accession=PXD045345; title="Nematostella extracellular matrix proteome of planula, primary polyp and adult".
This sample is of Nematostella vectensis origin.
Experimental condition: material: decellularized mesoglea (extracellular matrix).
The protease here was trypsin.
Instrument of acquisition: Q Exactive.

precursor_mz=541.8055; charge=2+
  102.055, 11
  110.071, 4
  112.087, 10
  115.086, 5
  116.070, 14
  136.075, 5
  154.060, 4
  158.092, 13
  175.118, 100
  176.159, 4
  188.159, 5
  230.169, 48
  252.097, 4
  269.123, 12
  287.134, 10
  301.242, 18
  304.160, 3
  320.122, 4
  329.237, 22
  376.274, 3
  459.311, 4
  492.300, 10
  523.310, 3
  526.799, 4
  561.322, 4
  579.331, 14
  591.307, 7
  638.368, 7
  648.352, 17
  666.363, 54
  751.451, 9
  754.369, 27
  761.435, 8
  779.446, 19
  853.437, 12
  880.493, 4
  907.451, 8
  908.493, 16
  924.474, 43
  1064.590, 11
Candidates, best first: {"[TMT6plex]-VYSSIER": "99%"}
Calculated monoisotopic mass: 1081.5971 Da
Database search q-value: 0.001
Protein's organism: Nematostella vectensis
Precursor neutral mass: 1081.596 Da
Annotated peaks: y1 +R = 175.12 | y2 +E = 304.16 | y5 +SSI = 591.31 | y6 +Y = 754.37 | b1 +[TMT6plex]-V = 329.24 | b2 +Y = 492.30 | b3 +S = 579.33 | b4 +S = 666.36 | b5 +I = 779.45 | b6 +E = 908.49 | y1-NH3 = 158.09 | y2-NH3 = 287.13 | b3-H2O = 561.32 | b4-H2O = 648.35 | b5-H2O = 761.44 | a1 = 301.24 | a4 = 638.37 | a5 = 751.45 | a6 = 880.49 | immonium E = 102.06 | immonium R-NH3 = 112.09 | immonium Y = 136.08 | cleaved tag = 230.17